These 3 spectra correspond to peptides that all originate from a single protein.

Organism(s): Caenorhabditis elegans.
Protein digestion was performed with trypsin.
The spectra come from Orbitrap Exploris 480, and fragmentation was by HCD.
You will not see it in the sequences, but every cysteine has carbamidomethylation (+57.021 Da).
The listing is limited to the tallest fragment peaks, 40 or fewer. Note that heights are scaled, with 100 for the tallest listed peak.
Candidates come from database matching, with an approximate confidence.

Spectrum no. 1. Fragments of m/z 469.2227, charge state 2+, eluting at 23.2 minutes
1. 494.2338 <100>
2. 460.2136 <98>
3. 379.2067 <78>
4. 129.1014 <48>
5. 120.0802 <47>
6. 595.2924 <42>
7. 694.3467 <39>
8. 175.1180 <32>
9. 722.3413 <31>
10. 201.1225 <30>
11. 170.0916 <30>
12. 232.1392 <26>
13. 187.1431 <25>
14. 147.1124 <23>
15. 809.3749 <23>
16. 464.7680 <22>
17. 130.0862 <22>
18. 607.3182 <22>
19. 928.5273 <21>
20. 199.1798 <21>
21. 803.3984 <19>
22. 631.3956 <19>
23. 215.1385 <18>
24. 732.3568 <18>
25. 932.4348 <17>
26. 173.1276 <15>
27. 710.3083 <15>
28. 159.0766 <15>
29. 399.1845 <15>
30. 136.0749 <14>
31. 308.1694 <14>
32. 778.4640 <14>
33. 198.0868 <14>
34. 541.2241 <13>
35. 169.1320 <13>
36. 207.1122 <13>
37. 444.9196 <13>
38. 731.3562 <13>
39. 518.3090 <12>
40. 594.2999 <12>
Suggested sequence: QSDIDFGR [very high, 99%]
Interpreted peaks: 494.2338 (y4), 460.2136 (parent-18^2), 379.2067 (y3), 120.0802 (imm F), 175.1180 (y1), 722.3413 (y6), 232.1392 (y2), 809.3749 (y7), 607.3182 (y5), 198.0868 (b2-18), 541.2241 (b5-18)

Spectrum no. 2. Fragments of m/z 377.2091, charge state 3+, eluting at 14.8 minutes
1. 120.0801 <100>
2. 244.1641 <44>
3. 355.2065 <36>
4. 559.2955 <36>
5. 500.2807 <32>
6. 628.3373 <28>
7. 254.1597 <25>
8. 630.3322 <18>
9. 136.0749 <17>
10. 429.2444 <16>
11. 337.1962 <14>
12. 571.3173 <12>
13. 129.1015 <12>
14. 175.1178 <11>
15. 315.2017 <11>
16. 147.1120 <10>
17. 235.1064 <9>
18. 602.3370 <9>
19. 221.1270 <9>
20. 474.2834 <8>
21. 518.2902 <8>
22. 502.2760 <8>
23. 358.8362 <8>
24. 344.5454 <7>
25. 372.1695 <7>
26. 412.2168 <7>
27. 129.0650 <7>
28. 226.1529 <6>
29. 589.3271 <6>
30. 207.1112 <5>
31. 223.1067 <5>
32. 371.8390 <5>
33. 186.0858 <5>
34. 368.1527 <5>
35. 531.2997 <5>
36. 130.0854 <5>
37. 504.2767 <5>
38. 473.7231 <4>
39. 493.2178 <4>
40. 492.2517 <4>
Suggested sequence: RPTFGAANAPK [very high, 99%]
Interpreted peaks: 120.0801 (imm F), 244.1641 (y2), 355.2065 (b3), 559.2955 (b5), 500.2807 (y5), 628.3373 (y7), 254.1597 (b2), 630.3322 (b6), 429.2444 (y4), 337.1962 (b3-18), 571.3173 (y6), 129.1015 (y1-18), 315.2017 (y3), 147.1120 (y1), 602.3370 (a6), 474.2834 (a4), 502.2760 (b4), 412.2168 (y4-17), 129.0650 (GA internal), 226.1529 (y2-18), 186.0858 (AN internal), 531.2997 (a5), 130.0854 (y1-17), 492.2517 (b10^2)

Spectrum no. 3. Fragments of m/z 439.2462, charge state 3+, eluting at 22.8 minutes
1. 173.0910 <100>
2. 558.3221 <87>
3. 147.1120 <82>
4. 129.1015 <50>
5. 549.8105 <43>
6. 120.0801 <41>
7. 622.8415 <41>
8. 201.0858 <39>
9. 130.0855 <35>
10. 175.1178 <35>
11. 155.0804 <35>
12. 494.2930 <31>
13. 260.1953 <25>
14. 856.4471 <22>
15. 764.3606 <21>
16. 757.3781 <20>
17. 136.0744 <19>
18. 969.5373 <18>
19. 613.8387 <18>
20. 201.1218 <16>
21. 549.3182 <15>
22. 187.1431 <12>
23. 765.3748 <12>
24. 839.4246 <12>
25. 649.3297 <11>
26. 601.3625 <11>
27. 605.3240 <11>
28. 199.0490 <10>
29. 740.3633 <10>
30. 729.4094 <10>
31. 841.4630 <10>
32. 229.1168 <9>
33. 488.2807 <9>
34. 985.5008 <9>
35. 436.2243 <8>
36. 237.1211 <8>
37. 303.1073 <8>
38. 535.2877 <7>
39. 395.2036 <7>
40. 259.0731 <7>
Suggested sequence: AEQTLREEVLK [very high, 99%]
Interpreted peaks: 173.0910 (a2), 558.3221 (y9^2), 147.1120 (y1), 129.1015 (y1-18), 549.8105 (y9-17^2), 622.8415 (y10^2), 201.0858 (b2), 130.0855 (y1-17), 494.2930 (y8^2), 260.1953 (y2), 613.8387 (y10-18^2), 201.1218 (EV-28 internal), 549.3182 (y9-18^2), 229.1168 (EV internal)

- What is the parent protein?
  Nuclear pore complex protein 5 (npp-5, Q19131).

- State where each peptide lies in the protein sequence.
  RPTFGAANAPK (184-194), QSDIDFGR (500-507), AEQTLREEVLK (687-697).

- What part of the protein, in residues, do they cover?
  4% coverage, from 30 of 813 residues.